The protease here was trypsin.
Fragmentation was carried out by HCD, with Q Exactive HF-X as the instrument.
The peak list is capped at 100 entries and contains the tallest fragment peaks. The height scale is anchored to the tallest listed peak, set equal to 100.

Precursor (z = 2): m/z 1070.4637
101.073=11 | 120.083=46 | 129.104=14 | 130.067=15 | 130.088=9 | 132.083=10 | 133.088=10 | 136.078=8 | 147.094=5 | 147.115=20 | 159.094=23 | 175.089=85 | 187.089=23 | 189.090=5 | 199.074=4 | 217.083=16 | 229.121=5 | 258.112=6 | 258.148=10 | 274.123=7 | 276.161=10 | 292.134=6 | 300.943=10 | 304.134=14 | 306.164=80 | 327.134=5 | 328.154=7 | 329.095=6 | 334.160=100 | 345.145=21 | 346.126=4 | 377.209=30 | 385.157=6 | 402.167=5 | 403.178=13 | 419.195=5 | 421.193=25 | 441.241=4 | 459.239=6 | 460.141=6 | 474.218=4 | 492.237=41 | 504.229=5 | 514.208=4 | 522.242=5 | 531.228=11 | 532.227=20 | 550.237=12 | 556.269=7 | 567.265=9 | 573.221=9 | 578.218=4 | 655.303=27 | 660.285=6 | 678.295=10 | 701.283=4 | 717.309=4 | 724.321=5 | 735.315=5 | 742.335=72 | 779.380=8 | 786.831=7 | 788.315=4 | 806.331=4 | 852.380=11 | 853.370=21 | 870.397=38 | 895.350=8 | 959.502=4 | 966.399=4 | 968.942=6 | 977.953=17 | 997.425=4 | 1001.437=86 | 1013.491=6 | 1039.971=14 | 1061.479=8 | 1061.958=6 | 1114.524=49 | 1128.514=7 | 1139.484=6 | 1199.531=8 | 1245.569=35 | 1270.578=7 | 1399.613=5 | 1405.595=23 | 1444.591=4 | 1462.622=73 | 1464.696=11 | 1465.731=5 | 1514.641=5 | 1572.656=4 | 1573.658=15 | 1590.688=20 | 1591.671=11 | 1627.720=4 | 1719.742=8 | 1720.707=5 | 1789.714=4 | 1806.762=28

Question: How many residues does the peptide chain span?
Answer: The peptide is 17 residues long.

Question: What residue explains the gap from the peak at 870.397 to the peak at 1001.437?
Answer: They sit 131.040 apart, and that matches methionine (M) (residue mass 131.040).

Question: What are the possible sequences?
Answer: FWSEQGC(cam)MLMQSYDTEK
Certainty: secure
Other contenders: n/a

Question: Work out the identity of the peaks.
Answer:
ion	m/z
imm Q	101.07
imm F	120.08
y1-H2O	129.10
y1-NH3	130.09
imm Y	136.08
y1	147.12
imm W	159.09
internal-SE-CO	189.09
internal-SE-H2O	199.07
internal-SE	217.08
internal-EQ	258.11
y2-H2O	258.15
internal-WS	274.12
y2	276.16
a2	306.16
internal-SEQ-H2O	327.13
b2	334.16
internal-SEQ	345.15
y3	377.21
internal-SEQG	402.17
b3-H2O	403.18
b3	421.19
y4	492.24
a4	522.24
internal-WSEQ	531.23
b4-H2O	532.23
b4	550.24
y5	655.30
b5-H2O	660.29
b5	678.30
b6-H2O	717.31
y6-H2O	724.32
b6	735.32
y6	742.34
y7-H2O	852.38
y7-NH3	853.37
y7	870.40
b7	895.35
y8	1001.44
y9	1114.52
b9	1139.48
y10	1245.57
y11	1405.60
y12	1462.62
y13-NH3	1573.66
y13	1590.69
y15	1806.76